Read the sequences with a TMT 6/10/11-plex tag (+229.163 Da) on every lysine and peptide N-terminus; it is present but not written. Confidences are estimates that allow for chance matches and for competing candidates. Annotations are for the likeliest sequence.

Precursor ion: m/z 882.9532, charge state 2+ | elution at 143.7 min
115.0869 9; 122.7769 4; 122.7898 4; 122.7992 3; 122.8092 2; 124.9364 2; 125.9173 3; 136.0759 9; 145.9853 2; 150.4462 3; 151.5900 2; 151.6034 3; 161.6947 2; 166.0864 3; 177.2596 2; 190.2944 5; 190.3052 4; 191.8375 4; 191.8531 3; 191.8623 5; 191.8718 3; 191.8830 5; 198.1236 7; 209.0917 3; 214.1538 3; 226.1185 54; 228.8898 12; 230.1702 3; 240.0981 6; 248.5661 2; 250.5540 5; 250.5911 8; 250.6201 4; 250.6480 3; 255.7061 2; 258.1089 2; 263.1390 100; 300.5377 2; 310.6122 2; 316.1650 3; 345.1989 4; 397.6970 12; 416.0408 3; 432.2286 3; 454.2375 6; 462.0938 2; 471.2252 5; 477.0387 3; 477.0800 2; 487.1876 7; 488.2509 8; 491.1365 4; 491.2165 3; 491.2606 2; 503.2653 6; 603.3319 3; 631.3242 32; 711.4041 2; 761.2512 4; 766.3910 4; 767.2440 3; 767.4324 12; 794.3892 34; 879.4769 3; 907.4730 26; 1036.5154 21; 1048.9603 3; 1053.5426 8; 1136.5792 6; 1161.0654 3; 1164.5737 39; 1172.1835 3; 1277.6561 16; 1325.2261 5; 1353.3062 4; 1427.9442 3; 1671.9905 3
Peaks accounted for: 136.08 = Y immonium, 166.09 = y1+, 198.12 = int(PQ-CO), 226.12 = int(PQ), 230.17 = intact tag, 240.10 = int(EQ-H2O), 258.11 = int(EQ), 263.14 = y2+, 345.20 = b1+, 432.23 = b2+, 471.23 = y4-NH3+, 488.25 = y4+, 503.27 = b3+, 603.33 = a4+, 631.32 = b4+, 766.39 = a5+, 794.39 = b5+, 879.48 = a6+, 907.47 = b6+, 1036.52 = b7+, 1136.58 = a8+, 1164.57 = b8+, 1277.66 = b9+
Plausible peptides:
* DSAQYIEQLPQPF	0.99
Modifications: only the fixed ones
Monoisotopic mass: 1763.8933 Da
Mass error: -0.8 ppm
Bond coverage: 11 of 12
Measured neutral mass: 1763.892 Da
Peptide ends: one end was not made by the enzyme

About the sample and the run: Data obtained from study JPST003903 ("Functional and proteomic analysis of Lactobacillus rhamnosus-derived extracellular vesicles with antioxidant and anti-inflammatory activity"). The biological source of the sample is Lacticaseibacillus rhamnosus. The peptides result from digestion with trypsin. How were the ions fragmented? By HCD.